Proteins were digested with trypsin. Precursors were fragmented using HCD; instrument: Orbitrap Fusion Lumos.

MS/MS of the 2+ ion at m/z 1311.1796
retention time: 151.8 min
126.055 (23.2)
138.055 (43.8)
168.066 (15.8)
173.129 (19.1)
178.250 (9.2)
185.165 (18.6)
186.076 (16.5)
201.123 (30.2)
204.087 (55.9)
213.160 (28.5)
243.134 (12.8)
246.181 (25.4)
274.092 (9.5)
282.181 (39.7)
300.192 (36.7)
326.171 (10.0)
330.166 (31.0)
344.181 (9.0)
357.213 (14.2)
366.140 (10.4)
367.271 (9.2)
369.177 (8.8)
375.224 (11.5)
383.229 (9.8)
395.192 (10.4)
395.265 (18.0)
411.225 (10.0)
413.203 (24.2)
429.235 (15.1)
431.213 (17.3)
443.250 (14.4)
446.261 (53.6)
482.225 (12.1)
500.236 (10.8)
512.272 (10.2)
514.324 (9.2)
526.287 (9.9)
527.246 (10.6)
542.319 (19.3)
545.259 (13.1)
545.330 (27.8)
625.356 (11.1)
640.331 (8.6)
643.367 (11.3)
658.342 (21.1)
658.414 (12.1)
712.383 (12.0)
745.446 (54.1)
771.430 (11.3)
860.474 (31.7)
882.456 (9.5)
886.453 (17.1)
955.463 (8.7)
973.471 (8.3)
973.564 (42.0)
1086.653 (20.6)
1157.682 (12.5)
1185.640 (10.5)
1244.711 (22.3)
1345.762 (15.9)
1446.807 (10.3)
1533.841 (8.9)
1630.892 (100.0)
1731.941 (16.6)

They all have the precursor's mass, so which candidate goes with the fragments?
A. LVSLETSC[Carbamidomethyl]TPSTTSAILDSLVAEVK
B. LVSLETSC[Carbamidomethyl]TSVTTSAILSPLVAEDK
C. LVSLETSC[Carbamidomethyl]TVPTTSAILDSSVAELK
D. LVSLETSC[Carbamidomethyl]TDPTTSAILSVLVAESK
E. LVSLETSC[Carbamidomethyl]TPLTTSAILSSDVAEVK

Result: A, LVSLETSC[Carbamidomethyl]TPSTTSAILDSLVAEVK. b and y ions matched in the spectrum: 19 for A, 7 for B, 6 for C, 7 for D and 11 for E.

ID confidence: 0.99
Interpreted peaks: [(1630.89, "y16"), (745.45, "y7"), (446.26, "y4"), (973.56, "y9"), (282.18, "b3-H2O"), (300.19, "b3"), (860.47, "y8"), (330.17, "int. SLE"), (201.12, "int. SL"), (213.16, "b2"), (545.33, "y5"), (246.18, "y2"), (1244.71, "y12"), (542.32, "b5"), (173.13, "int. SL-CO"), (185.17, "a2"), (395.27, "b4-H2O"), (431.21, "int. SLET"), (1731.94, "y17"), (1345.76, "y13"), (429.24, "y4-NH3"), (357.21, "y3-H2O"), (545.26, "int. PSTTSA"), (243.13, "int. LE"), (1157.68, "y11"), (658.41, "y6"), (712.38, "b7-H2O"), (375.22, "y3"), (643.37, "b6"), (625.36, "b6-H2O"), (1446.81, "y14"), (326.17, "int. LET-H2O"), (514.32, "a5"), (344.18, "int. LET"), (1533.84, "y15"), (973.47, "b9-H2O")]